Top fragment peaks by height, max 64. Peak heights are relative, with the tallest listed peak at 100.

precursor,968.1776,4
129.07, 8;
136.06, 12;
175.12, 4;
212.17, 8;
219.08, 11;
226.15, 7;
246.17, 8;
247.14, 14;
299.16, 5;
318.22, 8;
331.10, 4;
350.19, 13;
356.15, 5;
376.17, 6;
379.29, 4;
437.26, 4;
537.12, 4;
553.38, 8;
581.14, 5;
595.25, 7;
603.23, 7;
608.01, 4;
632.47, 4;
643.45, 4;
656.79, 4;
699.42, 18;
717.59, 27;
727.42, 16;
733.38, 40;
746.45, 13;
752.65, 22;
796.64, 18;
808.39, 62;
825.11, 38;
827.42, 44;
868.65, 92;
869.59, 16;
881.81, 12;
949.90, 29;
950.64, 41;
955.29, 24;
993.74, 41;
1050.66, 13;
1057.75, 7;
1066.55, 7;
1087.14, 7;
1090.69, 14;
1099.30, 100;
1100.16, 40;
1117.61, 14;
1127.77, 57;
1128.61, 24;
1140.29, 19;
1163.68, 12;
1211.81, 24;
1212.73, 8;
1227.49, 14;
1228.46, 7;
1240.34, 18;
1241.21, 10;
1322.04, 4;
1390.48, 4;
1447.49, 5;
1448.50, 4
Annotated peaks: y1 +R 175.12, y2 +A 246.17, y6 699.42, y6 2+ 350.19, y10 2+ 553.38, y14 2+ 717.59, y16 2+ +SA 796.64, y17 2+ +G 825.11, y18 2+ +S 868.65, y19 2+ +Y 949.90, y20 2+ +S 993.74, y21 2+ +N 1050.66, y22 2+ +P 1099.30, y22 3+ 733.38, y23 2+ +G 1127.77, y25 2+ +PA 1211.81, y26 2+ +G 1240.34, y26 3+ 827.42, y27 2+ +Y 1322.04, y27 3+ 881.81, b2 +FV 247.14, b3 +A 318.22, b10 1227.49, b11 +Y 1390.48, b12 +G 1447.49, a2 219.08, y25 3+ or b14 2+ 808.39, immonium Y 136.06, b10 13C 1228.46, b12 13C 1448.50
Candidate peptides:
- FVAYDEEEEDYGPAGPNSYSGSAGTAVGAYDAPREAR at M+1 - leaning, 70%
- FVAYDEEEEDYGPAGPN[Deamidated]SYSGSAGTAVGAYDAPREAR - doubtful, 15%
The extra dalton could be deamidation or an isotope peak.
Measured neutral mass: 3868.681 Da (M+1 peak)

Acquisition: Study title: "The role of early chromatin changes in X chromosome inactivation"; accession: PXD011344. Taxonomy: Mus musculus. Sample details: strain: TX1072 female embryonic stem cell line or derived clone; material: embryonic stem cell nuclear extract; extract: anti-FLAG immunoprecipitation, on-bead digest. The proteins were cleaved with trypsin. Tandem mass spectra were obtained on Orbitrap Fusion by means of HCD fragmentation. Fragment tolerance: 0.5 m/z.